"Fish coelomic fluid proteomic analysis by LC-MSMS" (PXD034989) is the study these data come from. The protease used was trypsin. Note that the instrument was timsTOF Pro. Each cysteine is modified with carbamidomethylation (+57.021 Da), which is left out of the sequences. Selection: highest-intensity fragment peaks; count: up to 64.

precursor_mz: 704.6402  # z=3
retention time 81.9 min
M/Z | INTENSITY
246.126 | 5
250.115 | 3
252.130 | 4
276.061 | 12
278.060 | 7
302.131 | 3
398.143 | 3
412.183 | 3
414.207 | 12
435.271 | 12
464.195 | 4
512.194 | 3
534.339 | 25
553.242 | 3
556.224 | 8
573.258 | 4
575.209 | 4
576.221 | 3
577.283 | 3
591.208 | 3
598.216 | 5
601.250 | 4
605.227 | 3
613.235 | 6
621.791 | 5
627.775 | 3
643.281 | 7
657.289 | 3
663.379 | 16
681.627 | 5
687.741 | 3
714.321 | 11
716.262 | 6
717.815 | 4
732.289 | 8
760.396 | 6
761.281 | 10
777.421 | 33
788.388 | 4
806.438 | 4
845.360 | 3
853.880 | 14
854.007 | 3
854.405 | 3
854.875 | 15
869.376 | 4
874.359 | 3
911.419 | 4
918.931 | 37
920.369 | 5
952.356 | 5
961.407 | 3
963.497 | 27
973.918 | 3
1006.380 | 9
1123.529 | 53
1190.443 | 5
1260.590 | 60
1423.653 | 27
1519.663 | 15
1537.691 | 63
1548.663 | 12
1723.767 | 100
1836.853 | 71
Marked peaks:
mz,ion
1723.767,y12
1836.853,y13
1537.691,y11
1260.590,y9
1123.529,y8
918.931,y13++
777.421,y6
1423.653,y10
963.497,y7
534.339,y4
663.379,y5
1519.663,y11-H2O
853.880,y12-NH3++
435.271,y3
276.061,b2
760.396,y6-NH3
716.262,b10-H2O++
598.216,internal-HCWN
621.791,y9-H2O++
575.209,b8++
601.250,internal-WNYH
Peptide call: DCIWNYHCWNEVFIR
Assignment confidence: very strong, 99%
Modified residues: only the fixed ones | Formula: C96H130N26O25S2 | Explained intensity: 73% | Backbone bonds with an ion: 11 of 14 | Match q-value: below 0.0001 | Measured neutral mass: 2110.899 Da | Residues whose order the peaks leave open: D1-C2, F13-R15